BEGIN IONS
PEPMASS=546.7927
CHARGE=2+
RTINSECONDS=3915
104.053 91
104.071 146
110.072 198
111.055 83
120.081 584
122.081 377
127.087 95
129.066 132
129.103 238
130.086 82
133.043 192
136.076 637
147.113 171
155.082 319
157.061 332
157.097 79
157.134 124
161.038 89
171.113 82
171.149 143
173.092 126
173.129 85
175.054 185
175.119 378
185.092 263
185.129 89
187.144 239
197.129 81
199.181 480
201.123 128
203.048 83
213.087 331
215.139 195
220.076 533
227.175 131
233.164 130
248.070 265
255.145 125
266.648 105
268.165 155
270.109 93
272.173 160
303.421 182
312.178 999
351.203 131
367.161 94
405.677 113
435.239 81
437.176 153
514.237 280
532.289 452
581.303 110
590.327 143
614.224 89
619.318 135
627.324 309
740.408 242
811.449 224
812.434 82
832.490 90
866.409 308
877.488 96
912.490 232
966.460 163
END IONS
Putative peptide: LLGPMSFAEK, 90%
PTMs: none
Formula: C50H81N11O14S
Calculated monoisotopic mass: 1091.5685 Da
Error: +2.1 ppm
Matched intensity: 17%
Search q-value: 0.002
Source protein: Solute carrier family 13 member 2 (Slc13a2, Q9ES88)
Position in protein: 316-325
Protein's organism: Mus musculus
Observed mass: 1091.571 Da
Residues whose order the peaks leave open: G3-M5, S6-E9
Explained peaks: 104.053 -> imm M | 120.081 -> imm F | 129.103 -> y1-H2O | 130.086 -> y1-NH3 | 147.113 -> y1 | 199.181 -> a2 | 227.175 -> b2 | 581.303 -> y5 | 866.409 -> y8
Likely co-fragmented peptide: C[Carbamidomethyl]SPDPGLTALLSDHR, 3+, precursor 546.94. Ions: 175.119 -> y1 | 248.070 -> b2 | 312.178 -> y2 | 514.237 -> y4 | 614.224 -> b6 | 627.324 -> y5 | 740.408 -> y6 | 912.490 -> y8

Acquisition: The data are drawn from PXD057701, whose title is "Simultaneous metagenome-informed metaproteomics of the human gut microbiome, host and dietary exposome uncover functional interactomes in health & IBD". The study covers Homo sapiens and Mus musculus. Digested with trypsin. Fragmentation type: HCD.